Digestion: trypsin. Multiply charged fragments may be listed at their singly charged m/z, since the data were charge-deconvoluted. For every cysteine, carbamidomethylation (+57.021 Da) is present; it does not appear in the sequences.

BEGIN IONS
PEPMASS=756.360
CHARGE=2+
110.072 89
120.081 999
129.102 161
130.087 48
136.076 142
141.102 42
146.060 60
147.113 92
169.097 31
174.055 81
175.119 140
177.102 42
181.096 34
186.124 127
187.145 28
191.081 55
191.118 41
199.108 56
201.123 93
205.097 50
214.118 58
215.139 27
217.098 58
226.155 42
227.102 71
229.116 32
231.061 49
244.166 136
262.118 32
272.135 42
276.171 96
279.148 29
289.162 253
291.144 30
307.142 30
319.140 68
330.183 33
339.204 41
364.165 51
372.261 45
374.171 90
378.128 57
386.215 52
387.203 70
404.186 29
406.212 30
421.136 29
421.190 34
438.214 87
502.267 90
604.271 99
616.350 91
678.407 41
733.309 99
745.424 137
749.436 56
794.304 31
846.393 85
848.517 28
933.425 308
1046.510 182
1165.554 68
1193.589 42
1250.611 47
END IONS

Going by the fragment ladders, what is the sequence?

Neutral precursor mass: 1510.705 Da, from m/z 756.360 at charge 2+.

y-ion series, C-terminus onward, starting at 19.018 (water plus a proton):
y1 175.119: +156.101 = R
y2 289.162: +114.043 = N
y3 404.186: +115.024 = D
y5 604.271: +200.085 = possibly A + E
y6 733.309: +129.038 = E
y7 846.393: +113.084 = L/I
y8 933.425: +87.032 = S
y9 1046.510: +113.085 = L/I
y10 1193.589: +147.079 = F
y11 1250.611: +57.022 = G
From the last y ion to the whole peptide (MH+): 261.10 = possibly F + N

The b ladder begins at 1.007 (a proton) and is read from the N-terminus:
b? 262.118: +261.111 = possibly F + N
b? 319.140: +57.022 = G

These steps get as far as [gap 261.111]GFLSLE[gap 200.085]DNR, leaving the gaps open. L stands for leucine or isoleucine, which have the same mass.

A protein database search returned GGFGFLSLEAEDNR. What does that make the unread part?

261.111: GGF, 261.111 by calculation
200.085: AE, 200.080 by calculation
The whole peptide comes to 1510.705 Da, against 1510.705 measured.

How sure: 99%
Labelled peaks: {"y1 +R": 175.119, "y2 +N": 289.162, "y3 +D": 404.186, "y5 +AE": 604.271, "y6 +E": 733.309, "y7 +L": 846.393, "y8 +S": 933.425, "y9 +L": 1046.510, "y10 +F": 1193.589, "y11 +G": 1250.611, "b3 +GGF": 262.118, "b4 +G": 319.140, "y2-NH3": 272.135, "a4": 291.144, "int GF-CO": 177.102, "int LS": 201.123, "int GF": 205.097, "immonium F": 120.081}